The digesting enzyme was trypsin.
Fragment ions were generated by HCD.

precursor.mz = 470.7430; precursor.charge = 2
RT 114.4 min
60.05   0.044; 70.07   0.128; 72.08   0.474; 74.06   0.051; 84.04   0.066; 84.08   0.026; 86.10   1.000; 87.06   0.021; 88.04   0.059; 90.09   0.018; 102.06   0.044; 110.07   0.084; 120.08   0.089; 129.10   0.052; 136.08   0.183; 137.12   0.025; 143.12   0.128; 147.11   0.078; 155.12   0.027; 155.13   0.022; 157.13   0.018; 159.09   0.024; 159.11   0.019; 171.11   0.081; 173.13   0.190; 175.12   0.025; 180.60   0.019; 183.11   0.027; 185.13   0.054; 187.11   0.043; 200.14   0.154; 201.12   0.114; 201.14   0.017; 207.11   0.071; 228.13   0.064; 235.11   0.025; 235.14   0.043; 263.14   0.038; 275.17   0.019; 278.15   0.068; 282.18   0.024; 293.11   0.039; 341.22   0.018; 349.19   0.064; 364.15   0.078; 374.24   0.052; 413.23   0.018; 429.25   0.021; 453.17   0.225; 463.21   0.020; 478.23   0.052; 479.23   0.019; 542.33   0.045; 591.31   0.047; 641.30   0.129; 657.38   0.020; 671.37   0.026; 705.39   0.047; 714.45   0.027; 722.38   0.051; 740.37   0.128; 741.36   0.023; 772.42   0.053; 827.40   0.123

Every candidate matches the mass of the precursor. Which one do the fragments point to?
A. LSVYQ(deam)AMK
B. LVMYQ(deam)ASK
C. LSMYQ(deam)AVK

A = LSVYQ(deam)AMK. Ion matches (b and y): 8 for A, 2 for B and 4 for C.

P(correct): 0.99
Peaks accounted for: 60.05 S immonium | 72.08 V immonium | 84.08 K-NH3 immonium | 86.10 L/I immonium | 129.10 y1-H2O+ | 136.08 Y immonium | 147.11 y1+ | 159.11 internal SV-CO | 173.13 a2+ | 183.11 b2-H2O+ | 187.11 internal SV | 201.12 b2+ | 235.14 internal VY-CO | 263.14 internal VY | 278.15 y2+ | 282.18 b3-H2O+ | 293.11 internal YQ(deam) | 349.19 y3+ | 364.15 internal YQ(deam)A | 478.23 y4+ | 641.30 y5+ | 740.37 y6+ | 827.40 y7+